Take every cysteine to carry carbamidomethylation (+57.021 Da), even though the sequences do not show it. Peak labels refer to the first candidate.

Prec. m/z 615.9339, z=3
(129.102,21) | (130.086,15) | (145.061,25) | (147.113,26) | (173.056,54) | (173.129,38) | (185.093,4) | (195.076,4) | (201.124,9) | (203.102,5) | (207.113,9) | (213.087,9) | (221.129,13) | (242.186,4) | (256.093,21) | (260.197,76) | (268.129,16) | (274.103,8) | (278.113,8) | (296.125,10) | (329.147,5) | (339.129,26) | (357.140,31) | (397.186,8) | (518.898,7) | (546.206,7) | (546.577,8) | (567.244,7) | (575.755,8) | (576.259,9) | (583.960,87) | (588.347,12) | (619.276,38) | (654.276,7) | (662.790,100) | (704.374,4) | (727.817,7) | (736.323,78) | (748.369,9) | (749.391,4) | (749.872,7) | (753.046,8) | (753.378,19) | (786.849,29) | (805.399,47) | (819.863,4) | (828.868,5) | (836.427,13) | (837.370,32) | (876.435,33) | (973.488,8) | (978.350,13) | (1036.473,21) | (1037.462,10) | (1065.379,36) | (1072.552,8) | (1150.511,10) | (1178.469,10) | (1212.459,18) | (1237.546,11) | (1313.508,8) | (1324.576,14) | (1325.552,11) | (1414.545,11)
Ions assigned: 662.790 y12^2, 736.323 y13^2, 260.197 y2, 173.056 b1, 805.399 y7, 619.276 y11^2, 876.435 y8, 837.370 y15^2, 357.140 b3-H2O, 786.849 y14^2, 147.113 y1, 145.061 a1, 256.093 b2-H2O, 129.102 y1-H2O, 1036.473 y9, 130.086 y1-NH3, 1324.576 y12, 588.347 y5, 1237.546 y11, 1150.511 y10, 576.259 y10^2 M+1, 748.369 y6, 575.755 y10^2, 274.103 b2, 654.276 y12-NH3^2, 727.817 y13-NH3^2, 567.244 y10-NH3^2, 203.102 internal TT, 828.868 y15-NH3^2, 185.093 internal TT-H2O, 242.186 y2-H2O
Match: [+43.0058]-ETTFSSNCAGCGRDIK (0.99)
Molecular formula: C72H116N24O29S2; Precursor error: +0.9 ppm; Bonds covered: 13 of 15; Protein match: Actin-binding LIM protein 1 (ABLIM1, O14639)

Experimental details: Sample organism: Homo sapiens. Digested with trypsin. Fragmentation used: HCD.